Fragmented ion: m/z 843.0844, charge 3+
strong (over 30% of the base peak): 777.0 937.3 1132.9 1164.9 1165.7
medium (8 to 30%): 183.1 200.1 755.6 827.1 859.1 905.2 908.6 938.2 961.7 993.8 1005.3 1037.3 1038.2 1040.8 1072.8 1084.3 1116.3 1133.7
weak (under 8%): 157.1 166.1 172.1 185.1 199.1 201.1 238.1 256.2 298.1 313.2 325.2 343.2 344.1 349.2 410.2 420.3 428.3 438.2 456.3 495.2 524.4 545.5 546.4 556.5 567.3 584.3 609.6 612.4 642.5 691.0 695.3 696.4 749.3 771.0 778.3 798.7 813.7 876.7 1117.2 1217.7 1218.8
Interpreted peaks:
1164.9	y22^2
937.3	y17^2
777.0	y22^3
859.1	y15^2
1037.3	y19^2
1116.3	y21^2
1072.8	y20^2
993.8	y18^2
200.1	b2
183.1	b2-17
908.6	y16^2
556.5	y10^2
438.2	b5-17
157.1	y1-18
172.1	a2
567.3	y5
Top candidate: AQPSASLGVGYRTQPM[Oxidation]TAQAASYR
Conf.: 99%
Other candidates: none
PTMs: oxidation on M16 | Calculated mass: 2526.2285 Da | Precursor error: +1.1 ppm | Bonds covered: 10 of 23 | From protein: RNA-binding protein 14 (RBM14, Q96PK6) | Organism: Homo sapiens | Precursor neutral mass: 2526.231 Da

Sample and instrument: The specimen is from Homo sapiens. Sample details: strain: HEK293T; material: cells; extract: GFP-Trap immunoprecipitate, on-bead tryptic digest. The protein sample was treated with trypsin for digestion. The instrument was Orbitrap Fusion, and the fragmentation method was HCD. Fragment masses are of low resolution, good to about 0.5 m/z.